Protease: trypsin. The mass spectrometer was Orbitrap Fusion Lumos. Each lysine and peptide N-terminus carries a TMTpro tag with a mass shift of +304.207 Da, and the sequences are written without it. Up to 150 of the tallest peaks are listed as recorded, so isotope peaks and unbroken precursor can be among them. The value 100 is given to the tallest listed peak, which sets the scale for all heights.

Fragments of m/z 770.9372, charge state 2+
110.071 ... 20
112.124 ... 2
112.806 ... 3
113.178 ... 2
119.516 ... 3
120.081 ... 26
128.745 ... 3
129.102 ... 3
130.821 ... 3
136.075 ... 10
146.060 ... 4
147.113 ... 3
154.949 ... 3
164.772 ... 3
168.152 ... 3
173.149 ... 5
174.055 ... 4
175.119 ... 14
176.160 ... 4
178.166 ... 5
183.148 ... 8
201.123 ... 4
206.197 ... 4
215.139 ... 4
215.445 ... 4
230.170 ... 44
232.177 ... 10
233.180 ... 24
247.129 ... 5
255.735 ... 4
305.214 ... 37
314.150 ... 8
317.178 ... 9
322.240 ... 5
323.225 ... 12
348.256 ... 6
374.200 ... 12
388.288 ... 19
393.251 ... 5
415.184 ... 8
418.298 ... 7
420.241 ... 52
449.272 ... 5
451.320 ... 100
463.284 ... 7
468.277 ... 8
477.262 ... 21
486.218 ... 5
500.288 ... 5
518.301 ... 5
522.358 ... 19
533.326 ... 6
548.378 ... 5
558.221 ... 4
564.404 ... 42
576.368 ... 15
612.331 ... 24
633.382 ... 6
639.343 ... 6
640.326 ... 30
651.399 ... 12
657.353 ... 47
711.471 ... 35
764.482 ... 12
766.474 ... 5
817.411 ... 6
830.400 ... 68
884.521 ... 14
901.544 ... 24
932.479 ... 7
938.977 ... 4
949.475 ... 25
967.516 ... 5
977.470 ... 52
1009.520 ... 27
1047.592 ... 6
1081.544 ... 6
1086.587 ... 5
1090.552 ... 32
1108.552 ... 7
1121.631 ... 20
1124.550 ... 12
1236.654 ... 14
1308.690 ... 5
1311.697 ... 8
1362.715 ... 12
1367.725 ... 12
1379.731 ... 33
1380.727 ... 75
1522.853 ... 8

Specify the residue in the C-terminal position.
Lysine, i.e. K.

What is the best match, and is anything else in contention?
DGYW[+3.9949]FLK, probability 90%

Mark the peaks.
  451.320 y1
  830.400 b4
  977.470 b5
  420.241 b1
  564.404 y2
  305.214 cleaved tag
  711.471 y3
  1090.552 b6
  640.326 b3
  120.081 imm. F
  949.475 a5
  612.331 a3
  901.544 y4
  477.262 b2
  1121.631 y6
  884.521 y4-NH3
  136.075 imm. Y
  1047.592 y5-NH3
  449.272 a2

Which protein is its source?
Disks large-associated protein 4 (Dlgap4, B1AZP2), residues 803 to 809.